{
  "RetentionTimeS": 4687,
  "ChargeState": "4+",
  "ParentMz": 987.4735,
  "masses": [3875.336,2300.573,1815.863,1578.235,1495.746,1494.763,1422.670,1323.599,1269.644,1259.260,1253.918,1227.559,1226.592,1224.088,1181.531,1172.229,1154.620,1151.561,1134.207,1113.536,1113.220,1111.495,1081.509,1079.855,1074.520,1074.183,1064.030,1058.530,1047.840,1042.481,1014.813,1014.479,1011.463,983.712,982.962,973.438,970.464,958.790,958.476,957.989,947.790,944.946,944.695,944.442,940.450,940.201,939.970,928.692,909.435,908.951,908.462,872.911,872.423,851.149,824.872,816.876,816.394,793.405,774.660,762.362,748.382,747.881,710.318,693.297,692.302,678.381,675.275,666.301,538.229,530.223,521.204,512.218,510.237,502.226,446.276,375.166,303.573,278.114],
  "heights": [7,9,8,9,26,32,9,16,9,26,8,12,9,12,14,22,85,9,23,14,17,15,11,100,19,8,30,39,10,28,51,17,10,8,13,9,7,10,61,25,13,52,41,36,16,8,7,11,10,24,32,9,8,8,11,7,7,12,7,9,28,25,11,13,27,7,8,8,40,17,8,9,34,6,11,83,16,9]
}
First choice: ATPYNYPVPLRDDGNM(ox)PDVPSHPQDPQGPSLEWLK
Posterior probability: 0.90
Elemental formula: C176H260N46O56S
Theoretical neutral mass: 3945.8632 Da
Cleavages seen: 13 of 34
Precursor neutral mass: 3945.865 Da
Annotated peaks: int. PYN 375.166 | y3 446.276 | b5-NH3 530.223 | int. PYNY 538.229 | b6-H2O 692.302 | b6-NH3 693.297 | b6 710.318 | y13++ 747.881 | y13++ M+1 748.382 | y16++ 908.462 | y25+++ 944.442 | y17++ 957.989 | p-H2O++++ 982.962 | y27+++ 1014.479 | y27+++ M+1 1014.813 | y19++ 1064.030 | y29+++ 1079.855 | y30+++ 1134.207 | y10 1154.620 | y31+++ 1172.229 | y32+++ 1226.592 | y11 1269.644 | y13 1494.763 | b29-NH3++ 1578.235

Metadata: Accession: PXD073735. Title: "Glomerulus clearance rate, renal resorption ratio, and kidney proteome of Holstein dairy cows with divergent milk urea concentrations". organism=Bos taurus. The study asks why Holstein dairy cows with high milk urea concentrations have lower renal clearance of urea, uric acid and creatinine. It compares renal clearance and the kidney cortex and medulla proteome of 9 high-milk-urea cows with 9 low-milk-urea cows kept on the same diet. Enzymatic digestion was performed using trypsin. Instrument of acquisition: Q Exactive HF.